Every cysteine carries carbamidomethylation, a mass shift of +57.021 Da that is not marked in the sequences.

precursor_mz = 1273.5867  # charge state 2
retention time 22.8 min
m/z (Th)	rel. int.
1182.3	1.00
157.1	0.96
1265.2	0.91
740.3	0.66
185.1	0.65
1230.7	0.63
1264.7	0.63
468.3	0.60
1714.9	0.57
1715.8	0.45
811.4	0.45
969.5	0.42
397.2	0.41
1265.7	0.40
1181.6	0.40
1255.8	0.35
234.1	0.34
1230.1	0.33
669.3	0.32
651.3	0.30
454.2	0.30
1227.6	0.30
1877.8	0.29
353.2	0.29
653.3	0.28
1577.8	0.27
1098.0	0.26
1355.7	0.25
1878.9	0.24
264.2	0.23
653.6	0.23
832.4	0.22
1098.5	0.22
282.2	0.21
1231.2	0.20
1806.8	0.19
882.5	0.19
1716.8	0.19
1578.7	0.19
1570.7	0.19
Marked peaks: [(234.1, "y2"), (397.2, "y3"), (468.3, "y4"), (653.3, "y7"), (740.3, "y8"), (811.4, "y9"), (882.5, "y10"), (969.5, "y11"), (1098.5, "y12"), (1227.6, "y13"), (1355.7, "y14"), (1570.7, "y16"), (1714.9, "y18"), (1877.8, "y19"), (1181.6, "y25^2"), (1230.1, "y26^2"), (185.1, "b2"), (282.2, "b3"), (353.2, "b4"), (454.2, "b5"), (669.3, "b8"), (832.4, "b9"), (1577.8, "b16"), (1806.8, "b19"), (264.2, "b3-18"), (651.3, "b8-18"), (157.1, "a2"), (1264.7, "p-18^2"), (1578.7, "b16 M+1"), (1715.8, "y18 M+1"), (1878.9, "y19 M+1")]
Candidates: {"SPPATGSAYGSSQKEESAASGGAAYSK": "very strong, 99%"}
PTMs: none
Monoisotopic mass: 2545.1569 Da
Precursor error: +0.8 ppm
Bonds covered: 19 of 26
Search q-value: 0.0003
From protein: Thyroid hormone receptor-associated protein 3 (Thrap3, Q569Z6)
Residues: 320-346
Residues the ladder does not order: G6-A8, G10-S11, S12-Q13, G21-A23, S26-K27

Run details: The sample material stems from Mus musculus. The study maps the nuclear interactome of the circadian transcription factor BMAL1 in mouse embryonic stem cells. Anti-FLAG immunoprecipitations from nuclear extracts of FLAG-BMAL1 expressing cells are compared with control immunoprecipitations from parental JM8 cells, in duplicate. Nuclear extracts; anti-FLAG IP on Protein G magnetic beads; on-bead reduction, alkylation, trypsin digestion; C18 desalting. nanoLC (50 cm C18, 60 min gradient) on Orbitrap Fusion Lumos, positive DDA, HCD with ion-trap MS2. Sample conditions: strain: embryonic stem cells; material: nuclear extract; genotype: FLAG-BMAL1 expressing; treatment: anti-FLAG immunoprecipitation; extract: anti-FLAG pull-down, on-bead tryptic digest. Digested with trypsin. Fragmentation used: HCD. Low-resolution MS/MS; allow 0.5 m/z on fragment masses.